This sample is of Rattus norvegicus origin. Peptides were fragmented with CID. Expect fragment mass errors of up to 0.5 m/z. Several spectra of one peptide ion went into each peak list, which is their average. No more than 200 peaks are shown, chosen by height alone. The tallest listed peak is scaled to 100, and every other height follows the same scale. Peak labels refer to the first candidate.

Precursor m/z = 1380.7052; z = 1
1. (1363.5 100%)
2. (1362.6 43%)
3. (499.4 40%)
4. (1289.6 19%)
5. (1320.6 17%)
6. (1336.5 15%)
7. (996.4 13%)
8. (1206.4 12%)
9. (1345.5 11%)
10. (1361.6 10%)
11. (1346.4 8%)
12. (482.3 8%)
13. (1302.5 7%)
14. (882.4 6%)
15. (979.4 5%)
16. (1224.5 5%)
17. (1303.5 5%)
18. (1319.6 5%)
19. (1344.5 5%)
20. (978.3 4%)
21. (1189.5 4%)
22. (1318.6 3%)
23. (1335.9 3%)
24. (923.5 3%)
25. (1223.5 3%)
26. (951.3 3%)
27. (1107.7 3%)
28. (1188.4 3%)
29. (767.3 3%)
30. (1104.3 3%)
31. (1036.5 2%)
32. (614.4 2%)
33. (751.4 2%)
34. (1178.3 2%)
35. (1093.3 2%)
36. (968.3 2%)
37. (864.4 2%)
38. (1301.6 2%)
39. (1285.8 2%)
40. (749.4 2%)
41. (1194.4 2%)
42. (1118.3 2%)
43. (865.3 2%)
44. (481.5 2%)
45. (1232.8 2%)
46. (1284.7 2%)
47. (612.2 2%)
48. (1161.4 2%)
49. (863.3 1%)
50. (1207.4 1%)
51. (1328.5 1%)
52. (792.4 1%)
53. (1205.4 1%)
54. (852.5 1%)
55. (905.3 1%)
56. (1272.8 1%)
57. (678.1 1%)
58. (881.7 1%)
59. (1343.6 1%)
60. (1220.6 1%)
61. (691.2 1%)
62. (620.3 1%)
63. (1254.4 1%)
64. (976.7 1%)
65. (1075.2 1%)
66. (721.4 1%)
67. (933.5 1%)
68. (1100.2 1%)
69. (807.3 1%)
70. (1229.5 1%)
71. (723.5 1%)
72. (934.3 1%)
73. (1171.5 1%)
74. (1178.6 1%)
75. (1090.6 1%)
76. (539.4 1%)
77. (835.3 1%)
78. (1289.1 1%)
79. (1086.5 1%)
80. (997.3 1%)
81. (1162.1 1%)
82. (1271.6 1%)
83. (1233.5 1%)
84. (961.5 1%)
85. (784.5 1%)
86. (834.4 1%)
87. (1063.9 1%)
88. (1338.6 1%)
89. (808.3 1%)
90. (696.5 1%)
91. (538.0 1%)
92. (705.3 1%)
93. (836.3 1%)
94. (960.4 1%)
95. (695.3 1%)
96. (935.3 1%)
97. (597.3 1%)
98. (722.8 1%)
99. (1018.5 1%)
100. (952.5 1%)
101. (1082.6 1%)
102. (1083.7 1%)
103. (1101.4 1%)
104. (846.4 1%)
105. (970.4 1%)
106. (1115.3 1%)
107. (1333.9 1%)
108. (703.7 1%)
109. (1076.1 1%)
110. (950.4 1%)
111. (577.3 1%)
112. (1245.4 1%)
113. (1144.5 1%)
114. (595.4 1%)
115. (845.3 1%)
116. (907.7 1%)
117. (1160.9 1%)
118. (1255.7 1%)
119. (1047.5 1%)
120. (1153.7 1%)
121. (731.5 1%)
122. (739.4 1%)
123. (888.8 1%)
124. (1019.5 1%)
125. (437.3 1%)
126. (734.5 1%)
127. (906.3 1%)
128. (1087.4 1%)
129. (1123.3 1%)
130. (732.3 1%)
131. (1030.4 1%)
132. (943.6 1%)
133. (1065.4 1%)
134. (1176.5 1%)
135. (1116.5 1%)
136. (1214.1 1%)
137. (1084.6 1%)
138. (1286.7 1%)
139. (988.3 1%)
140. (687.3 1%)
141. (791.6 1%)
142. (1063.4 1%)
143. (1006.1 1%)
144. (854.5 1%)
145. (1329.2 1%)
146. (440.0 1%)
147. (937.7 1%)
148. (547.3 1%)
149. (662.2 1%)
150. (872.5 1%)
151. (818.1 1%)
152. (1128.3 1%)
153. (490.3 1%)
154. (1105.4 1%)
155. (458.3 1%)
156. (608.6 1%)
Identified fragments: {"499.4": "y4", "751.4": "y6 +HD", "923.5": "y8 +AT", "1036.5": "y9 +L", "882.4": "b8", "996.4": "b9 +N", "1206.4": "b11 +PL", "1362.6": "p-H2O", "997.3": "b9 iso1", "1207.4": "b11 iso1"}
Sequence: C(+57.02)LALATHDNPLR (99%)
PTMs: carbamidomethylation on C1
Calculated monoisotopic mass: 1379.6980 Da
Explained intensity: 25%
Bond coverage: 6 of 11
From protein: Sarcoplasmic/endoplasmic reticulum calcium ATPase 2 (Atp2a2, P11507)
Position in protein: 560-571
Stretches of unproven order: C1-A3, A5-T6, H7-D8, P10-L11